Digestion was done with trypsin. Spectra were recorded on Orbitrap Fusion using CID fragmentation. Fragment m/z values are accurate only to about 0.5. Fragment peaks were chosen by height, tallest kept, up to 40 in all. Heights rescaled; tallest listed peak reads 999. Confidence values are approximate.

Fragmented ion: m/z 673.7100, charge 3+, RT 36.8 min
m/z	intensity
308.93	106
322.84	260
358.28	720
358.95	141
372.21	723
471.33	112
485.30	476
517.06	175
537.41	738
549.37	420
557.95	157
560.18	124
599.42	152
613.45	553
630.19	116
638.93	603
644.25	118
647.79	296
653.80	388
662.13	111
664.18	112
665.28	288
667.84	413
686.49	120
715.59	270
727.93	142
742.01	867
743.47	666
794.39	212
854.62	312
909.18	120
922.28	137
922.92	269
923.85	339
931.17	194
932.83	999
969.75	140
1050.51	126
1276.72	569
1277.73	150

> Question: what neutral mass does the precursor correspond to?
With 1.00728 as the proton mass, (m/z − 1.00728) × 3 = 2018.108 Da.

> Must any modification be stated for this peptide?
Yes. To be listed: a TMT 6/10/11-plex tag on the N-terminus and a TMT 6/10/11-plex tag on K1.

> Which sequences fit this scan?
(tmt)-K(tmt)GVPEQQEQPQHR (0.99)

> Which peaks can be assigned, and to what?
742.01 = b9++; 537.41 = y4; 372.21 = b3++; 743.47 = b3; 638.93 = y10++; 1276.72 = y10; 613.45 = b7++; 485.30 = b5++; 549.37 = b6++; 667.84 = parent-H2O+++; 854.62 = b11++; 665.28 = y5; 715.59 = a3; 922.92 = b12++; 322.84 = b2++; 794.39 = y6; 1277.73 = y10 isotope; 969.75 = b5; 1050.51 = y8; 644.25 = b2

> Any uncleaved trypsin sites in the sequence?
Count: 1. Location: after K1.

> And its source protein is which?
40S ribosomal protein S20 (PAPYR_1964, A0ABQ8UUI0), residues 10 to 22.